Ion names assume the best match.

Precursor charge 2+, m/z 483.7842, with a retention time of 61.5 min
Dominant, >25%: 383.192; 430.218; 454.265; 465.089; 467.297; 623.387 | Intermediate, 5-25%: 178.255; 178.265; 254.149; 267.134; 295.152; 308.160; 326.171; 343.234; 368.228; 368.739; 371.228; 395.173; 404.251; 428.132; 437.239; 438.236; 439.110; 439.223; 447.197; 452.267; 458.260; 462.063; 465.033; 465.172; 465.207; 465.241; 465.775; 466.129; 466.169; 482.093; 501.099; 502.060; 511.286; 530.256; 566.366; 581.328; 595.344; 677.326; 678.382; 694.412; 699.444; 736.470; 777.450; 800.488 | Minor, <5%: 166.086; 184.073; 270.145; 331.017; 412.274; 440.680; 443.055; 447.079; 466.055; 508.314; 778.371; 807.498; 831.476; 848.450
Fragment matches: 368.228 is y3 +HLV | 467.297 is y4 +V | 566.366 is y5 +V | 623.387 is y6 +G | 736.470 is y7 +I | 368.739 is y7 2+ | 326.171 is b3-H2O | 383.192 is b4-H2O | 581.328 is b6-H2O | 831.476 is b8-H2O
Interpretation: ETIGVVHLV [confident, 99%]
PTMs: none
Formula: C44H75N11O13
Calculated monoisotopic mass: 965.5546 Da
Bonds covered: 5 of 8
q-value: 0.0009
Observed mass: 965.554 Da
Order taken from the database: E1-T2, H7-V9
Likely co-fragmented peptide: GTLVSKITF (2+, m/z 483.29): 166.086 is y1 | 267.134 is y2 | 371.228 is b4 | 458.260 is b5 | 508.314 is y4 | 595.344 is y5 | 694.412 is y6 | 699.444 is b7 | 800.488 is b8 | 807.498 is y7

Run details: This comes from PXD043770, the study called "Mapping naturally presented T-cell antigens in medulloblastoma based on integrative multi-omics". The sample was taken from Homo sapiens. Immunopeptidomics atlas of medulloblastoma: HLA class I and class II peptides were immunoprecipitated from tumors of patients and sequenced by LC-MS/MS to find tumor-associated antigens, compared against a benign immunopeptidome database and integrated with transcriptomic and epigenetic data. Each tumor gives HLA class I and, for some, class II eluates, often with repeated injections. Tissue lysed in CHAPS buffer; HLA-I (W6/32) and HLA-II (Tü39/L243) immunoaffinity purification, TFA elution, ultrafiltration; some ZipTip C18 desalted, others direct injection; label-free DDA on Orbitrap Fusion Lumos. Conditions of this sample: material: brain tumor tissue; clinical group: medulloblastoma; extract: HLA class I immunoprecipitation (W6/32). The workflow contained no protease digestion step. The fragmentation method was CID, and the measurements were made on Orbitrap Fusion Lumos.